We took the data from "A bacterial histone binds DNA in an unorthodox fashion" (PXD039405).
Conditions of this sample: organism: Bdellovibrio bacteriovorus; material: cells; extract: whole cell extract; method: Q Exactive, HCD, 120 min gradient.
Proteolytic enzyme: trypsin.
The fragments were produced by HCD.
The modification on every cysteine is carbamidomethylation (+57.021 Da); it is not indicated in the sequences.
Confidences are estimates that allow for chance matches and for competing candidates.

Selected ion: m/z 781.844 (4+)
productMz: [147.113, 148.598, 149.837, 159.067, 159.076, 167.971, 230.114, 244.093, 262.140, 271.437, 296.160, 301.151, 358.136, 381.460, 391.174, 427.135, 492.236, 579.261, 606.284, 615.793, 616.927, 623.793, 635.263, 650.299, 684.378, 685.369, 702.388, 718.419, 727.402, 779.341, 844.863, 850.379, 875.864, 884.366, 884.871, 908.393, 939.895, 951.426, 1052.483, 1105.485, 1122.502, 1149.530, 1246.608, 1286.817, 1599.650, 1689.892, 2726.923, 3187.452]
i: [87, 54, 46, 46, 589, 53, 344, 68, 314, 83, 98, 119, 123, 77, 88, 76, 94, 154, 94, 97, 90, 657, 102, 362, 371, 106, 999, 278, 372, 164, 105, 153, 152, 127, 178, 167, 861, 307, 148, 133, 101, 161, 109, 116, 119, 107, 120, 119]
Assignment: SAAAVDDHGPTTPHM(+15.99)DMQPPTTAEASTEDK, 55% / SAAAVDDHGPTTPHMDM(+15.99)QPPTTAEASTEDK, 40%
Protein match: Restriction endonuclease type I HsdR N-terminal domain-containing protein (Bd2673, Q6MJU5)
Position in protein: 273-302
Neutral mass: 3123.347 Da
Annotated peaks for the first candidate:
y1+ 147.113
b2+ 159.076
b3+ 230.114
y2+ 262.140
internal PPT 296.160
b4+ 301.151
y5+ 579.261
y12++ 623.793
y6+ 650.299
y7+ 779.341
y8+ 850.379
b17++ 875.864
y16++ 884.366
y16++ isotope 884.871
b18++ 939.895
y9+ 951.426
y10+ 1052.483
b12-H2O+ 1105.485
y11+ 1149.530